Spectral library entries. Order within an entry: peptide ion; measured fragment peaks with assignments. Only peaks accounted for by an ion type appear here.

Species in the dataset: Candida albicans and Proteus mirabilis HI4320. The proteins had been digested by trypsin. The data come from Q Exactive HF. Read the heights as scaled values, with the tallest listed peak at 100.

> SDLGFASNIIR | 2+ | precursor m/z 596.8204
<120.081, 100> immonium F
<143.117, 38> internal LG-CO
<158.093, 7> y1-NH3+
<171.112, 29> internal LG
<175.072, 16> a2+
<175.119, 36> y1+
<177.102, 13> internal GF-CO
<199.181, 17> internal II-CO
<203.066, 29> b2+
<205.097, 9> internal GF
<219.115, 7> internal FA
<227.175, 9> internal II
<271.178, 12> y2-NH3+
<276.135, 10> internal GFA
<286.139, 6> internal DLG
<288.203, 8> y2+
<298.140, 7> b3-H2O+
<316.152, 9> b3+
<373.175, 9> b4+
<401.289, 6> y3+
<515.330, 12> y4+
<573.266, 7> b6-H2O+
<602.362, 41> y5+
<673.400, 68> y6+
<820.467, 26> y7+
<877.490, 92> y8+
Reliability: firm, 99%

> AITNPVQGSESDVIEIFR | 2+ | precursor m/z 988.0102
<120.081, 13> immonium F
<157.134, 78> a2+
<158.092, 6> y1-NH3+
<169.133, 83> internal PV-CO
<175.119, 29> y1+
<185.129, 57> b2+
<186.086, 5> internal QG
<188.103, 11> internal TN-CO
<197.129, 45> internal PV
<198.088, 15> internal TN-H2O
<212.103, 12> internal NP
<215.137, 5> internal IT
<216.098, 36> internal TN
<228.135, 7> internal VQ
<243.135, 5> internal IE
<261.160, 4> internal IF
<268.165, 32> b3-H2O+
<286.175, 19> b3+
<295.139, 4> internal TNP-H2O
<305.161, 10> y2-NH3+
<311.171, 22> internal NPV
<313.151, 12> internal TNP
<322.187, 25> y2+
<325.186, 54> internal PVQ
<329.182, 9> internal ITN
<382.208, 21> b4-H2O+
<383.194, 8> b4-NH3+
<400.219, 12> b4+
<412.221, 6> internal TNPV
<435.272, 32> y3+
<439.230, 6> internal NPVQ
<479.261, 4> b5-H2O+
<480.245, 11> b5-NH3+
<497.273, 10> b5+
<564.316, 31> y4+
<579.308, 9> b6-NH3+
<596.341, 4> b6+
<677.398, 27> y5+
<776.466, 60> y6+
<891.488, 15> y7+
<960.507, 4> y8-H2O+
<978.527, 35> y8+
<1107.567, 20> y9+
<1194.603, 27> y10+
<1233.612, 6> y11-H2O+
<1251.622, 100> y11+
<1361.659, 12> y12-H2O+
<1362.657, 47> y12-NH3+
<1379.677, 43> y12+
<1558.774, 4> y14-NH3+
<1575.802, 51> y14+
Reliability: firm, 99%

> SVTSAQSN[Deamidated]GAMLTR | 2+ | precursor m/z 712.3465
<131.082, 6> internal SA-CO
<158.092, 6> y1-NH3+
<159.076, 7> internal SA
<159.113, 100> a2+
<161.091, 9> internal TS-CO
<171.076, 33> internal TS-H2O
<175.119, 24> y1+
<183.112, 3> internal VT-H2O
<187.108, 58> b2+
<189.087, 16> internal TS
<198.086, 6> internal QS-H2O
<200.102, 9> internal AQ
<201.122, 4> internal VT
<215.138, 4> internal LT
<216.097, 5> internal QS
<259.140, 5> y2-NH3+
<269.125, 6> internal SAQ-H2O
<270.145, 13> b3-H2O+
<276.166, 14> y2+
<287.134, 4> internal SAQ
<288.154, 16> b3+
<357.177, 13> b4-H2O+
<372.222, 5> y3-NH3+
<388.184, 4> internal TSAQ
<389.250, 10> y3+
<428.213, 9> b5-H2O+
<520.291, 10> y4+
<591.326, 6> y5+
<648.349, 85> y6+
<745.365, 5> y7-H2O+
<763.377, 45> y7+
<832.391, 5> y8-H2O+
<850.410, 70> y8+
<960.457, 6> y9-H2O+
<961.446, 16> y9-NH3+
<978.465, 37> y9+
<1049.507, 17> y10+
<1119.507, 4> y11-NH3+
<1136.527, 17> y11+
<1237.587, 13> y12+
Reliability: firm, 99%